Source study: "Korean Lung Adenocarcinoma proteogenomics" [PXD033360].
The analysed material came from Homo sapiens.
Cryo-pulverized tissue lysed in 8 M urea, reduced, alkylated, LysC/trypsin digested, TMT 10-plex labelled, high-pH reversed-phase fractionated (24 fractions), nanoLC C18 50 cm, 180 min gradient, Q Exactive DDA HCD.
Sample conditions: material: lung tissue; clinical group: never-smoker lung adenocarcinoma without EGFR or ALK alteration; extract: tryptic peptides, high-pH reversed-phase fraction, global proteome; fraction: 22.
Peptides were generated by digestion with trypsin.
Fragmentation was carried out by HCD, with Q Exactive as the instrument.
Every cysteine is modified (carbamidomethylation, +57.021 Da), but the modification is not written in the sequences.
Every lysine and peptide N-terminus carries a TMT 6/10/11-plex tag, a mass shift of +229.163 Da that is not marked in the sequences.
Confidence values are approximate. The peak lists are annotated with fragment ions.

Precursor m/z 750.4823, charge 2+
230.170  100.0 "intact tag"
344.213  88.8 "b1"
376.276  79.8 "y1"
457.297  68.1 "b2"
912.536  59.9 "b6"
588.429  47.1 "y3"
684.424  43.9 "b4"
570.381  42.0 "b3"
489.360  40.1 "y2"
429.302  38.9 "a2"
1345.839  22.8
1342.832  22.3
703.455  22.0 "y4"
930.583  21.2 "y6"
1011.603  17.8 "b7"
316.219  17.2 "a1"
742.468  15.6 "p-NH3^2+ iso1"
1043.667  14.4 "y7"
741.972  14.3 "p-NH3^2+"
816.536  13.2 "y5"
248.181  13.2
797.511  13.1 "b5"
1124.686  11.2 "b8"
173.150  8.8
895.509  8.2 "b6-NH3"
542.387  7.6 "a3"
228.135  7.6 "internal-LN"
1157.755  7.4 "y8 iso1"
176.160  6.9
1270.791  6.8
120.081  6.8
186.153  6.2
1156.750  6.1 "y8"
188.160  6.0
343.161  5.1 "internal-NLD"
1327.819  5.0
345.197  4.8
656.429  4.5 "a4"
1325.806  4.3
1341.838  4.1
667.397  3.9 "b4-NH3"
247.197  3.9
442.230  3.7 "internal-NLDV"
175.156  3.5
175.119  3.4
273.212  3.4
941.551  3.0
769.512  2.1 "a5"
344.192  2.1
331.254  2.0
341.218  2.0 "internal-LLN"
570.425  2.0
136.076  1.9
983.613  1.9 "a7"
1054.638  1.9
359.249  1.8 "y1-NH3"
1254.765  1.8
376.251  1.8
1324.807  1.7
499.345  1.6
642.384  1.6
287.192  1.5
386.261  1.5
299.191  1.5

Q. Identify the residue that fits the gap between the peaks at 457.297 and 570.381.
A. Observed 113.084, residue mass 113.084, matched to leucine or isoleucine (L/I).

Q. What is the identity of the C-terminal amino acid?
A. Residue: lysine (K).

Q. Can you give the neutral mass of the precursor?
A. Evaluating 2 × (m/z − 1.00728) gives 1498.950 Da.

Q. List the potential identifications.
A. NLLNLDVIK, confident, 99%

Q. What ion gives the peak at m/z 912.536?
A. The ion b6 gives the peak at m/z 912.536; it corresponds to the first 6 residues (NLLNLD), charge 1+.

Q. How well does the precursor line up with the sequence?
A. The calculated m/z comes out at 750.4817, for an error of +0.8 ppm.

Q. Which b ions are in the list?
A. b1, b2, b3, b4, b5, b6, b7 and b8.

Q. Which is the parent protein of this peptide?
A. WD repeat-containing protein 36 (WDR36, Q8NI36), residues 708 to 716.